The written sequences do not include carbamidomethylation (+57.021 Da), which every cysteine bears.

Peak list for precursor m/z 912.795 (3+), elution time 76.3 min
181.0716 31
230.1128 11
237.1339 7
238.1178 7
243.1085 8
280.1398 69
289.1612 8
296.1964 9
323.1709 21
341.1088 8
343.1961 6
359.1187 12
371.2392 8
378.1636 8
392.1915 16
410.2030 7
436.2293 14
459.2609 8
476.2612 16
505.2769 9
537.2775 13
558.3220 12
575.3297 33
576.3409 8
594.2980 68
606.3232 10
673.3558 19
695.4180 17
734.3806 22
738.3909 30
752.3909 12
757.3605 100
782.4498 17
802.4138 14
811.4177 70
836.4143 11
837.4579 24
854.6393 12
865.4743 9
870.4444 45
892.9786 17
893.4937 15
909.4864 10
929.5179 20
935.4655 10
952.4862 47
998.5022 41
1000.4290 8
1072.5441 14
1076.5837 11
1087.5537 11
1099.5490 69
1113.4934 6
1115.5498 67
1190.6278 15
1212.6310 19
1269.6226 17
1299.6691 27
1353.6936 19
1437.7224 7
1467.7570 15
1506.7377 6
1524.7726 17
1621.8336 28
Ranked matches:
- [+43.0058]-HVPVVYVDYPGPASLTQIYGTFNR	99%
Chemical formula: C127H186N32O36; Monoisotopic mass: 2735.3708 Da; Matched intensity: 74%; From protein: Cytoplasmic dynein 1 heavy chain 1 (DYNC1H1, Q14204); Protein positions: 2730-2753
Annotation: 289.16 y2 | 436.23 y3 | 537.28 y4 | 594.30 y5 | 757.36 y6 | 870.44 y7 | 998.50 y8 | 1099.55 y9 | 1212.63 y10 | 1299.67 y11 | 1467.76 y13 | 734.38 y13++ | 1621.83 y15 | 811.42 y15++ | 181.07 b1 | 280.14 b2 | 476.26 b4 | 575.33 b5 | 738.39 b6 | 837.46 b7 | 952.49 b8 | 1115.55 b9 | 1269.62 b11 | 1437.72 b13 | 802.41 y15-H2O++ | 1506.74 b14-H2O | 1087.55 a9 | 230.11 internal TQ | 296.20 internal VPV | 323.17 internal PGPA | 343.20 internal LTQ | 378.16 internal YVD | 410.20 internal PGPAS | 459.26 internal PVVY | 673.36 internal PVVYVD

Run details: Taxon: Homo sapiens. Conditions of this sample: strain: BT-474; material: cultured breast cancer cells; extract: full proteome, hydrophilic strong anion exchange fractionation; fraction: 15. Cleaved with trypsin. The fragments were produced by HCD.